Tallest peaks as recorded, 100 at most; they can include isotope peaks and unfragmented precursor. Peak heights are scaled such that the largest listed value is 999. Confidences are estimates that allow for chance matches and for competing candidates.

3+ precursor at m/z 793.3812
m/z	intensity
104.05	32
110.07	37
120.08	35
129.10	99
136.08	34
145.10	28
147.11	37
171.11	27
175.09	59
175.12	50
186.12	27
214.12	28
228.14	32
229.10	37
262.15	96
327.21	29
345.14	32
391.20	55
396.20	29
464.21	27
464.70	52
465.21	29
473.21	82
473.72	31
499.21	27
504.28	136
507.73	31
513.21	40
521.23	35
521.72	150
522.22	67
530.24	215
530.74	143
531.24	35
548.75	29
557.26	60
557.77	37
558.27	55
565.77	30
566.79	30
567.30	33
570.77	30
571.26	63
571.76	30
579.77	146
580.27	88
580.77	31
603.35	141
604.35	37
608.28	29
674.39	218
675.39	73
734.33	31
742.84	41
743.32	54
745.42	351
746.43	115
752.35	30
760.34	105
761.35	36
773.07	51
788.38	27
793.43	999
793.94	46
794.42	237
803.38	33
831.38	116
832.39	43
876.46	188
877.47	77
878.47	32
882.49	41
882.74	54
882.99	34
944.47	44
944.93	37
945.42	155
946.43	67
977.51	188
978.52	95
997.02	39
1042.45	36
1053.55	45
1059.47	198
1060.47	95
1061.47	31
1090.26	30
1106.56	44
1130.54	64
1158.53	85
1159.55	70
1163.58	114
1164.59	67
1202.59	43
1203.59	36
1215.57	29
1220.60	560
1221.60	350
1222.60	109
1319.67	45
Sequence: TGRNEW(+15.99)ANNVGGETMAAVIESR
Reliability: 0.99
Other candidates: nothing close
Mods: oxidation on W6
Elemental formula: C97H156N32O36S
Calculated monoisotopic mass: 2377.1081 Da
Mass error: +5.8 ppm
Cleavages seen: 16 of 21
Order taken from the database: T1-W6
Labelled peaks: 104.05 -> M immonium, 171.11 -> int(AV), 175.12 -> y1, 186.12 -> int(NV-CO), 214.12 -> int(NV), 229.10 -> int(NN), 262.15 -> y2, 345.14 -> int(GGET), 391.20 -> y3, 464.21 -> b8-H2O^2, 464.70 -> b8-NH3^2, 465.21 -> b8-NH3^2+i, 473.21 -> b8^2, 473.72 -> b8^2+i, 504.28 -> y4, 521.23 -> b9-H2O^2, 521.72 -> b9-NH3^2, 522.22 -> b9-NH3^2+i, 530.24 -> b9^2, 530.74 -> b9^2+i, 531.24 -> b9^2+2i, 570.77 -> b10-H2O^2, 571.26 -> b10-NH3^2, 571.76 -> b10-NH3^2+i, 579.77 -> b10^2, 580.27 -> b10^2+i, 580.77 -> b10^2+2i, 603.35 -> y5, 604.35 -> y5+i, 608.28 -> b11^2, 674.39 -> y6, 675.39 -> y6+i, 742.84 -> b14-H2O^2, 745.42 -> y7, 746.43 -> y7+i, 760.34 -> b6, 761.35 -> b6+i, 803.38 -> a7, 831.38 -> b7, 876.46 -> y8, 877.47 -> y8+i, 878.47 -> y8+2i, 945.42 -> b8, 946.43 -> b8+i, 977.51 -> y9, 978.52 -> y9+i, 1042.45 -> b9-NH3, 1059.47 -> b9, 1060.47 -> b9+i, 1061.47 -> b9+2i, 1106.56 -> y10, 1130.54 -> y21-NH3^2, 1158.53 -> b10, 1159.55 -> b10+i, 1163.58 -> y11, 1164.59 -> y11+i, 1202.59 -> y12-H2O, 1203.59 -> y12-H2O+i, 1220.60 -> y12, 1221.60 -> y12+i, 1222.60 -> y12+2i, 1319.67 -> y13

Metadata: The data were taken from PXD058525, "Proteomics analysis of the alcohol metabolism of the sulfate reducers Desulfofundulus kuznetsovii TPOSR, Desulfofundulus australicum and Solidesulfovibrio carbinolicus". Sample conditions: material: cells; genotype: wild type; treatment: electron donor: methanol; dose: 20 mM; medium: sulfate basal medium with cobalt and vitamin B12; time: mid-exponential phase. Protease for the digest: trypsin. These are HCD spectra acquired on Orbitrap Exploris 480.